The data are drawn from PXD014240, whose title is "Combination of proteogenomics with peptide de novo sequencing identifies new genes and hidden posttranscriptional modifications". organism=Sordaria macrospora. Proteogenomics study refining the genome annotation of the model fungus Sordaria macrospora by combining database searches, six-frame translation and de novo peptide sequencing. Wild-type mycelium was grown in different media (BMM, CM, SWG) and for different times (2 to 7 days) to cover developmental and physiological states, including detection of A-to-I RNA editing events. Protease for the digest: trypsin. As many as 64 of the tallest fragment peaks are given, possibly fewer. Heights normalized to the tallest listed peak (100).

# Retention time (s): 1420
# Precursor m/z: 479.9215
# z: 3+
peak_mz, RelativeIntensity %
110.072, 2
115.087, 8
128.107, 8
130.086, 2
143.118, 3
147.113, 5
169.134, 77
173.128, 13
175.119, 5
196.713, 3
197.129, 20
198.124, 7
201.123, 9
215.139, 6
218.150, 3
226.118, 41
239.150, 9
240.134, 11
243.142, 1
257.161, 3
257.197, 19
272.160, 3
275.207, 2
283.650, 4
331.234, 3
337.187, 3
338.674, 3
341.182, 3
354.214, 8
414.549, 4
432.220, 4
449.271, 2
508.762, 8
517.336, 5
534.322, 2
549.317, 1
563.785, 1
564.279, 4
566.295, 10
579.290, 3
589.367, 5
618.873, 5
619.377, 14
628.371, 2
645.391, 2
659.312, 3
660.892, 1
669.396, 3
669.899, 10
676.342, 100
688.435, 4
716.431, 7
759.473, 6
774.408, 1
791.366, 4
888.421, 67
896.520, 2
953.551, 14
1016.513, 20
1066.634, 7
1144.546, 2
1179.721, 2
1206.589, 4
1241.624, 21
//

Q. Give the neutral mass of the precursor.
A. 1436.743 Da, which is the difference m/z − 1.00728 multiplied by 3.

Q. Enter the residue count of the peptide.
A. Residue count: 12.

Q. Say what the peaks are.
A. 676.342 [y5] | 169.134 [a2] | 888.421 [y7] | 226.118 [internal-PQ] | 1241.624 [y10] | 197.129 [b2] | 1016.513 [y8] | 566.295 [internal-PQKPD] | 508.762 [y8²⁺] | 354.214 [internal-PQK] | 198.124 [internal-PQ-CO] | 175.119 [y1] | 432.220 [y3] | 564.279 [y9-NH3²⁺] | 791.366 [y6] | 414.549 [y10³⁺] | 579.290 [y4] | 659.312 [y5-NH3] | 338.674 [y5²⁺] | 341.182 [internal-KPD] | 257.161 [internal-QK] | 563.785 [y9-H2O²⁺]

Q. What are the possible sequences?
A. PVPQKPDPFQER
Probability correct: 0.99